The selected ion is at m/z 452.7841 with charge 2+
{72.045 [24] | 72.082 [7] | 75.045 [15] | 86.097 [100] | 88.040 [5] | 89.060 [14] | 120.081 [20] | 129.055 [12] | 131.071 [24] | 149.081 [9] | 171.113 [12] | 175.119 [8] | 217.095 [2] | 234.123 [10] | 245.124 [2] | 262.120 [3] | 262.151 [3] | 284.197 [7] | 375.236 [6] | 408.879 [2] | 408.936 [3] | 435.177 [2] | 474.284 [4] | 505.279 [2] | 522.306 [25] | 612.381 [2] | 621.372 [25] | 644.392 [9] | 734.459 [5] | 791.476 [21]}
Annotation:
  72.08 immonium V
  86.10 immonium L/I
  120.08 immonium F
  171.11 b2
  175.12 y1
  245.12 y2-NH3
  262.15 y2
  284.20 b3
  375.24 y3
  505.28 y4-NH3
  522.31 y4
  621.37 y5
  734.46 y6
  791.48 y7
Interpretation: IGIVFLSR (secure)
Mods: none
Elemental formula: C43H73N11O10
Intensity explained: 63%
Bonds covered: 7 of 7
Protein match: Probable ATP-dependent 6-phosphofructokinase (PF3D7_0915400, Q8I2Z8)
Residues: 853-860
Taxon: Plasmodium falciparum
Order not fixed by the main ion series: none

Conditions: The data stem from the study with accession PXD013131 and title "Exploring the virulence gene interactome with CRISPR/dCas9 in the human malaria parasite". Material from Plasmodium falciparum 3D7 was analysed. The digestion used trypsin. The mass spectrometer used was Q Exactive HF-X, with HCD as the fragmentation method.